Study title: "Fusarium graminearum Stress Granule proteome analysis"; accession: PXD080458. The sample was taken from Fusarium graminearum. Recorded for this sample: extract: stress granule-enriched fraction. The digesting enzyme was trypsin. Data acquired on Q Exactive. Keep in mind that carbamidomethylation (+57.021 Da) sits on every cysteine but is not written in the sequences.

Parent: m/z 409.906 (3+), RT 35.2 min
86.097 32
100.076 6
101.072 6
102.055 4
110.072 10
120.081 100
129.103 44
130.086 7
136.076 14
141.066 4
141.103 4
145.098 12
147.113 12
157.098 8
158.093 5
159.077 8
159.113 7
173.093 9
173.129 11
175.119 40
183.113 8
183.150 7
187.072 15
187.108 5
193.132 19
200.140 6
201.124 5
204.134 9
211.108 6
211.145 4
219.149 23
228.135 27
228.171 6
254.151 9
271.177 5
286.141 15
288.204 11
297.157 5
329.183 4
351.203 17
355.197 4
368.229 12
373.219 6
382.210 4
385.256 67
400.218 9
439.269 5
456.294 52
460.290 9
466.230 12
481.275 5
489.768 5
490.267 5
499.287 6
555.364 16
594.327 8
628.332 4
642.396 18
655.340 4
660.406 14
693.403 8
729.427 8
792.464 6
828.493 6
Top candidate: ATVQVSSVAPLR
Assignment confidence: firm
Modifications: none; Formula: C53H94N16O17; Monoisotopic mass: 1226.6983 Da; Share of listed intensity explained: 53%; Species: Gibberella zeae; Neutral mass: 1226.696 Da; Stretches of unproven order: A1-T2, V3-Q4
Fragment ions:
175.119,y1
288.204,y2
385.256,y3
193.132,y3++
456.294,y4
555.364,y5
642.396,y6
729.427,y7
828.493,y8
173.093,b2
400.218,b4
499.287,b5
158.093,y1-NH3
271.177,y2-NH3
368.229,y3-NH3
439.269,y4-NH3
254.151,b3-H2O
382.210,b4-H2O
481.275,b5-H2O
655.340,b7-H2O
145.098,a2
159.113,internal VS-CO
173.129,internal TV-CO
183.113,internal TV-H2O
183.150,internal PL-CO
187.108,internal VS
200.140,internal VQ-CO
201.124,internal TV
211.145,internal PL
228.135,internal VQ
329.183,internal TVQ
355.197,internal SVAP
86.097,Imm-L/I
101.072,Imm-Q